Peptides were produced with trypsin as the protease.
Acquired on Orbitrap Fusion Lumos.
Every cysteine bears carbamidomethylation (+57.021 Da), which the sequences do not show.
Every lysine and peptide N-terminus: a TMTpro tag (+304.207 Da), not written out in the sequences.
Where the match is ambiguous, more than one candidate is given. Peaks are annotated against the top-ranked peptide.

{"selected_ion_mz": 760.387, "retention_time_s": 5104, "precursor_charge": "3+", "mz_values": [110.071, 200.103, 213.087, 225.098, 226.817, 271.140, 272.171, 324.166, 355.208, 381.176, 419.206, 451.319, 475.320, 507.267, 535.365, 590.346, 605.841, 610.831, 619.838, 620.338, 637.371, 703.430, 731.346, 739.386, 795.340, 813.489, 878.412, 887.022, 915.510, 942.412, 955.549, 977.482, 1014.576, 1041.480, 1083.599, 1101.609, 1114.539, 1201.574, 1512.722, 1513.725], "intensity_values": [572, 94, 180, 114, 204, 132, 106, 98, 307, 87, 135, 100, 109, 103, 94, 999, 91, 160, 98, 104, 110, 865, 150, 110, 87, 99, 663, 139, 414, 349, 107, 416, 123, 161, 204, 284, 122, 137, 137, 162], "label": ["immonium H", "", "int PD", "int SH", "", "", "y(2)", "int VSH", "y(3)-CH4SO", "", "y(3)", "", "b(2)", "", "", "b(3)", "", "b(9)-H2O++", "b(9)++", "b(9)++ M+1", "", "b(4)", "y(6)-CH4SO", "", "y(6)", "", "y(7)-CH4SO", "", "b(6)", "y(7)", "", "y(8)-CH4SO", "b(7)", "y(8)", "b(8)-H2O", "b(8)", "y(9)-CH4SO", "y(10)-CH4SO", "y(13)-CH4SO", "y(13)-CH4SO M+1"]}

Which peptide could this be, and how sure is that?
GIDIPDVSHVFNFDM[+15.9949]PR - 0.99

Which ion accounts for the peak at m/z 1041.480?
The ion y(8) gives the peak at m/z 1041.480; it corresponds to the last 8 residues (VFNFDMPR), charge 1+.

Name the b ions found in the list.
b2, b3, b4, b6, b7, b8 and b9.

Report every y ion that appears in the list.
y2, y3, y6, y7 and y8.

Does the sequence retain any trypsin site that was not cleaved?
None.